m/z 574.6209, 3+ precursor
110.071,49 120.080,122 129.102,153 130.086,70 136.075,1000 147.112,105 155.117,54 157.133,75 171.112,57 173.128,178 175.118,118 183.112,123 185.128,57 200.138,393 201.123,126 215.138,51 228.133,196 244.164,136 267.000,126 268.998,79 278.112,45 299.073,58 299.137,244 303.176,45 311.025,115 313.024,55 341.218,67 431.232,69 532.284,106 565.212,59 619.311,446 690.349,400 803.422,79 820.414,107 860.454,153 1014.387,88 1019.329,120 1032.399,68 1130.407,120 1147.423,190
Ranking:
#1 NLIDENYGLASTQQR	0.99
PTMs: none | Calculated monoisotopic mass: 1720.8380 Da | Matched intensity: 56% | Bonds covered: 10 of 14 | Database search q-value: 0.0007 | Protein match: NAD-specific glutamate dehydrogenase (DASC09_004470, A0AAV5QET8) | Protein positions: 668-682 | Measured neutral mass: 1720.841 Da
Peak annotations: immonium Y 136.08; internal-LA-CO 157.13; internal-GL 171.11; y1 175.12; internal-LA 185.13; a2 200.14; b2 228.13; internal-NY 278.11; y2 303.18; b3 341.22; y3 431.23; y4 532.28; y5 619.31; y6 690.35; y7 803.42; y8 860.45

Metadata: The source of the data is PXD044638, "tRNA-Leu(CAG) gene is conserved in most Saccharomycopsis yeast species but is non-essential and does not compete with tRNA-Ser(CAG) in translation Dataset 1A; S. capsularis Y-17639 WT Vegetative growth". Organism(s): Saccharomycopsis capsularis. Recorded for this sample: strain: NRRL Y-17639; genotype: wild type; material: cells; medium: YPD agar; time: vegetative growth, 3 days. Digestion enzyme: trypsin. Mass spectrometer: Q Exactive. These are deconvoluted peaks, so an ion of higher charge, the precursor included, can appear at its 1+ m/z.